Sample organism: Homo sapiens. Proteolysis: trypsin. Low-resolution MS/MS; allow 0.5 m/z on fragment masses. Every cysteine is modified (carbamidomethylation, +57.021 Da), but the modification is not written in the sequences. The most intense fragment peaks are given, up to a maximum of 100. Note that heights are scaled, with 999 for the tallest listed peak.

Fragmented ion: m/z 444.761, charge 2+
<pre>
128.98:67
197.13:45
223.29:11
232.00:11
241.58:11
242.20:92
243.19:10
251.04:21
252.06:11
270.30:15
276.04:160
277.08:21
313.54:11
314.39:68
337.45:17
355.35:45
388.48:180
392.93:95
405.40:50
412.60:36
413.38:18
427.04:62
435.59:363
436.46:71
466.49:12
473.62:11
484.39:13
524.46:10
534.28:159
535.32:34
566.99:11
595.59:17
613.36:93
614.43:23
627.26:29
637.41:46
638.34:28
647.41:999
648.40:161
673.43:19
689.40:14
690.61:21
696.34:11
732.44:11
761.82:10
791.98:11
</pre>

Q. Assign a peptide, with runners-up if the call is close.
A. LKLEETR (0.98)

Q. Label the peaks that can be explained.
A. 276.04 (y(2)), 405.40 (y(3)), 534.28 (y(4)), 647.41 (y(5)), 388.48 (y(6)(2+)), 242.20 (b(2)), 355.35 (b(3)), 484.39 (b(4)), 613.36 (b(5)), 435.59 (precursor-H2O(2+)), 535.32 (y(4) M+1), 614.43 (b(5) M+1), 648.40 (y(5) M+1)

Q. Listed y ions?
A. y2, y3, y4, y5 and y6.

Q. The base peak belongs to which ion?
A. That's y(5) at m/z 647.41, in other words the last 5 residues (LEETR), charge 1+.

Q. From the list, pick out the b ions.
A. b2, b3, b4 and b5.